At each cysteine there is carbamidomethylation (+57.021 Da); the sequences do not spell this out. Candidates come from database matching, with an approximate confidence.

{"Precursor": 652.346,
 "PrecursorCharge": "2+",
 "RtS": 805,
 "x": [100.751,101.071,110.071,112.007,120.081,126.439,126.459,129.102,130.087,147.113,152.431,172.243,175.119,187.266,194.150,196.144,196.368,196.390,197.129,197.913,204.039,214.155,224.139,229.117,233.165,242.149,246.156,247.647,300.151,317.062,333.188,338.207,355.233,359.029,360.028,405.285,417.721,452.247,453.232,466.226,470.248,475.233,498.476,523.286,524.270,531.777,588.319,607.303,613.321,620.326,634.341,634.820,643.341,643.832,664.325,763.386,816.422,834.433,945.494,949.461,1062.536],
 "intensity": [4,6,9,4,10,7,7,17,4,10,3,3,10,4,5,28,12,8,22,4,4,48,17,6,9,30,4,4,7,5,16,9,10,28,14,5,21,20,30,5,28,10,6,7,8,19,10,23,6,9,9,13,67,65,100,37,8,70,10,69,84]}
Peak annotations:
175.119	y_1
246.156	y_2
333.188	y_3
470.248	y_4
607.303	y_5
664.325	y_6
763.386	y_7
949.461	y_9
475.233	y_9++
1062.536	y_10
531.777	y_10++
588.319	y_11++
242.149	b_2
355.233	b_3
834.433	b_8
417.721	b_8++
466.226	y_9-H2O++
224.139	b_2-H2O
338.207	b_3-NH3
452.247	b_4-H2O
453.232	b_4-NH3
523.286	b_5-H2O
524.270	b_5-NH3
816.422	b_8-H2O
101.071	a_1
214.155	a_2
643.341	parent-H2O++
643.832	parent-NH3++
229.117	int LD
110.071	immonium H
Possible peptides:
* QLLDAVGHHSAR (0.99)
Modifications: none
Matched intensity: 75%
Cleavages seen: 10 of 11
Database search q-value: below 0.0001
From protein: SET domain-containing protein (SMACR_06551, A0A8S8ZS57)
Position in protein: 75-86
Protein's organism: Sordaria macrospora
Observed mass: 1302.677 Da

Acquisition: Origin (species): Sordaria macrospora. Experimental condition: strain: R19027 (wild type); genotype: wild type; genome: PRJNA391581; material: mycelium; time: 7 days; medium: BMM liquid medium; method: trypsin digestion, pH 8. The digesting enzyme was trypsin.